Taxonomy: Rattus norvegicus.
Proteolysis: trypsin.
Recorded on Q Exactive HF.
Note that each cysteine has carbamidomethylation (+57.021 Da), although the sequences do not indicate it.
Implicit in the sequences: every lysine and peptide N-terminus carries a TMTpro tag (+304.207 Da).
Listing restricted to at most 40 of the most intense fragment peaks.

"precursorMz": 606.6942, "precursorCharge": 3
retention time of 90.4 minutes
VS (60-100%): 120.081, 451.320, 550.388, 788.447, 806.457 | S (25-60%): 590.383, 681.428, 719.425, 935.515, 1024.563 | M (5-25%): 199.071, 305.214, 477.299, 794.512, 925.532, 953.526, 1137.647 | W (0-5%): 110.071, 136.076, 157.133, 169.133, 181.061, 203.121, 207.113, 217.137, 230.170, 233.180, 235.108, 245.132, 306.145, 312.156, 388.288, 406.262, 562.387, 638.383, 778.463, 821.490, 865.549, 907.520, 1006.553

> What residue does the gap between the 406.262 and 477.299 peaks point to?
The step is 71.037; alanine (A) has residue mass 71.037 and matches it.

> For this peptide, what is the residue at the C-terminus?
It is lysine (K).

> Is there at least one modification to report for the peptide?
No modification to report.

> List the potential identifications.
TAIESFALMVK
Confidence: almost certain
Runners-up: none

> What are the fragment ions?
451.32 [y1 +K] | 550.39 [y2 +V] | 681.43 [y3 +M] | 794.51 [y4 +L] | 865.55 [y5 +A] | 406.26 [b1 +T] | 477.30 [b2 +A] | 590.38 [b3 +I] | 719.43 [b4 +E] | 806.46 [b5 +S] | 953.53 [b6 +F] | 1024.56 [b7 +A] | 1137.65 [b8 +L] | 788.45 [b5-H2O] | 935.52 [b6-H2O] | 1006.55 [b7-H2O] | 562.39 [a3] | 778.46 [a5] | 925.53 [a6] | 207.11 [int SF-CO] | 217.14 [int LM-CO] | 235.11 [int SF] | 245.13 [int LM] | 306.15 [int SFA] | 120.08 [imm(F)] | 305.21 [intact tag]

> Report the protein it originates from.
Guanine nucleotide exchange factor DBS (Mcf2l, Q63406), residues 232 to 242.

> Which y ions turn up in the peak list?
y1, y2, y3, y4 and y5.

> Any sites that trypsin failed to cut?
No.